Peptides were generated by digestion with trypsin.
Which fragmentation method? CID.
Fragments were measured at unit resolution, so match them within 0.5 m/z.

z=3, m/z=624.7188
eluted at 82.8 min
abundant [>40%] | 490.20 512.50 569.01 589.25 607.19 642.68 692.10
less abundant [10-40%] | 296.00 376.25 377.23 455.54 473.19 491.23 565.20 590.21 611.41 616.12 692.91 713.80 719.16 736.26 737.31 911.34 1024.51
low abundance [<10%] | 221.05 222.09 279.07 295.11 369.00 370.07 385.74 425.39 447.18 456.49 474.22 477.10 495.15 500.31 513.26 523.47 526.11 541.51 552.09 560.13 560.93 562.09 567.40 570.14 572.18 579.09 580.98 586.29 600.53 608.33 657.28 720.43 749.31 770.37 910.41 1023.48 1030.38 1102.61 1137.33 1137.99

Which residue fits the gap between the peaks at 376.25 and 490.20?
With a residue mass of 114.04, asparagine (N) matches the gap of 113.95.

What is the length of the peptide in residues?
It contains 12 residues.

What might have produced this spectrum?
[+229.1629]-IGYIYALLFVNK[+229.1629] (very strong, 99%)

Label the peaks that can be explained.
569.01: b(8)^2, 490.20: y(2), 642.68: b(9)^2, 692.10: b(10)^2, 589.25: y(3), 512.50: b(7)^2, 491.23: y(2) 13C, 736.26: y(4), 376.25: y(1), 473.19: y(2)-NH3 or y(6)-NH3^2, 590.21: y(3) 13C, 377.23: y(1) 13C, 455.54: b(6)^2, 572.18: y(3)-NH3, 1023.48: b(7), 910.41: b(6), 425.39: y(5)^2, 295.11: y(3)^2

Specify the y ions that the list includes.
y1, y2, y3, y4 and y5.